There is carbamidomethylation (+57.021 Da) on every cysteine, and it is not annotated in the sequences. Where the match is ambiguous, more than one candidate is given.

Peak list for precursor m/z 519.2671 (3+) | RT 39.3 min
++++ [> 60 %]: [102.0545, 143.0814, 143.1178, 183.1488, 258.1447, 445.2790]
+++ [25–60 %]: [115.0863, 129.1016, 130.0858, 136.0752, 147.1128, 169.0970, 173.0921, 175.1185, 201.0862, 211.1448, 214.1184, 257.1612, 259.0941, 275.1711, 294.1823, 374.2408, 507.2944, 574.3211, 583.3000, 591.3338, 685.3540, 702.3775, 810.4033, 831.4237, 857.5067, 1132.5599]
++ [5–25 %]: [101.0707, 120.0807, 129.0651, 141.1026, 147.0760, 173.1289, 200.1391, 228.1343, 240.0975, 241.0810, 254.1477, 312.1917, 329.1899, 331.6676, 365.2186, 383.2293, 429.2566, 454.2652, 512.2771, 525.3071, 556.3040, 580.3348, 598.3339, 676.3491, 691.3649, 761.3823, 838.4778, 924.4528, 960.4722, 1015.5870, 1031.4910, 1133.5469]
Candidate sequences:
- AAAPLTAEEQEAVQK (0.90)
Modified residues: none
Elemental formula: C66H110N18O25
Calculated monoisotopic mass: 1554.7890 Da
Mass error: -6.1 ppm
Share of listed intensity explained: 52%
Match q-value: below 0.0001
Source protein: Heat shock protein 90, putative (TGME49_244560, A0A125YHZ8)
Position in protein: 69-83
Residues whose order the peaks leave open: P4-L5
Fragment annotation: 147.1128 (y1), 275.1711 (y2), 374.2408 (y3), 445.2790 (y4), 574.3211 (y5), 702.3775 (y6), 831.4237 (y7), 960.4722 (y8), 1031.4910 (y9), 1132.5599 (y10), 143.0814 (b2), 214.1184 (b3), 525.3071 (b6), 129.1016 (y1-H2O), 130.0858 (y1-NH3), 257.1612 (y2-H2O), 258.1447 (y2-NH3), 556.3040 (y5-H2O), 685.3540 (y6-NH3), 507.2944 (b6-H2O), 115.0863 (a2), 294.1823 (int PLT-H2O), 312.1917 (int PLT), 383.2293 (int APLT), 101.0707 (Imm-Q), 102.0545 (Imm-E)

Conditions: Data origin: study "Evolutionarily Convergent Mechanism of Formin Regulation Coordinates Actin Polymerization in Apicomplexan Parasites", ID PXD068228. Sample species: Toxoplasma gondii ME49. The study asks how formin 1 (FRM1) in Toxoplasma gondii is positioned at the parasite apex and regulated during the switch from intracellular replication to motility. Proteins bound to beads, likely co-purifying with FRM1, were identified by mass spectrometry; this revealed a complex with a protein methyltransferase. Recorded for this sample: strain: ME49; extract: in-gel tryptic digest. Protease for the digest: trypsin. MS used: Orbitrap Eclipse.